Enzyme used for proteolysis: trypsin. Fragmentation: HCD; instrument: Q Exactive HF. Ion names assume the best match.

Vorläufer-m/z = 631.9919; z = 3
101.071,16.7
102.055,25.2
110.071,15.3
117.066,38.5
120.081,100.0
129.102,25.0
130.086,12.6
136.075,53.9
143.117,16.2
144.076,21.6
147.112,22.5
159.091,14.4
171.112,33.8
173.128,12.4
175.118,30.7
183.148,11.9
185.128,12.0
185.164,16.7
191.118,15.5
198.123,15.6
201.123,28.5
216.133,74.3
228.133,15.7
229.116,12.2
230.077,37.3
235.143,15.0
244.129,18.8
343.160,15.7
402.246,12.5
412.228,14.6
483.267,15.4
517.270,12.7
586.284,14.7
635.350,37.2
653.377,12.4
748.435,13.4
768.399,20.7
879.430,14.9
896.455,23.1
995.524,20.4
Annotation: 147.112 = y1 +K; 412.228 = y4 +HGA; 483.267 = y5 +A; 653.377 = y7 +AV; 768.399 = y8 +D; 896.455 = y9 +Q; 995.524 = y10 +V; 244.129 = b2 +(+57.02)-SV; 586.284 = b5 +DNI; 129.102 = y1-18; 130.086 = y1-17; 201.123 = y2-17; 879.430 = y9-17; 117.066 = a1; 216.133 = a2; 343.160 = internal DNI; 101.071 = Imm-Q; 102.055 = Imm-E; 110.071 = Imm-H
Hits: {"(+57.02)-SVDNIEALVQDAVAHGAK": "favoured, 70%", "something else": "outside chance, 30%"}
Measured neutral mass: 1892.954 Da